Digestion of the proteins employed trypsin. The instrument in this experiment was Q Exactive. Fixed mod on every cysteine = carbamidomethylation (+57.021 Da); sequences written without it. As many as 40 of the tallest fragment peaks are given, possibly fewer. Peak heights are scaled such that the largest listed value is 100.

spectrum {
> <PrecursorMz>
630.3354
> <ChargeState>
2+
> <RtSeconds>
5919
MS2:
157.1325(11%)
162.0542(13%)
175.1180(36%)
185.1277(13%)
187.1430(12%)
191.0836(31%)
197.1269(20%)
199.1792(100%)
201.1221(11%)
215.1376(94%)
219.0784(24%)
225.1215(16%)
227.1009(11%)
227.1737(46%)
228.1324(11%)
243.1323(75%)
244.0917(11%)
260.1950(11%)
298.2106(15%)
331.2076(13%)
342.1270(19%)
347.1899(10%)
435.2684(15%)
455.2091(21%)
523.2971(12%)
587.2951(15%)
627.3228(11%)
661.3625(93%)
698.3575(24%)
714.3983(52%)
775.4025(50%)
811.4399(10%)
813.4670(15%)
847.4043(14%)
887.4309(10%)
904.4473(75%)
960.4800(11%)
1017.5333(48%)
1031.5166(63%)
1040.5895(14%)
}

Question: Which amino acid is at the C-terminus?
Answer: Arginine, symbol R.

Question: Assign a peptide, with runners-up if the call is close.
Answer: ELIENPELFR
Chance of being right: 0.99

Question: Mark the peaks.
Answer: 175.1180 [y_1+] | 199.1792 [int. LI-CO] | 215.1376 [a_2+] | 225.1215 [b_2-H2O+] | 227.1009 [int. PE] | 227.1737 [int. LI] | 243.1323 [b_2+] | 244.0917 [int. EN] | 435.2684 [y_3+] | 661.3625 [y_5+] | 775.4025 [y_6+] | 904.4473 [y_7+] | 1017.5333 [y_8+]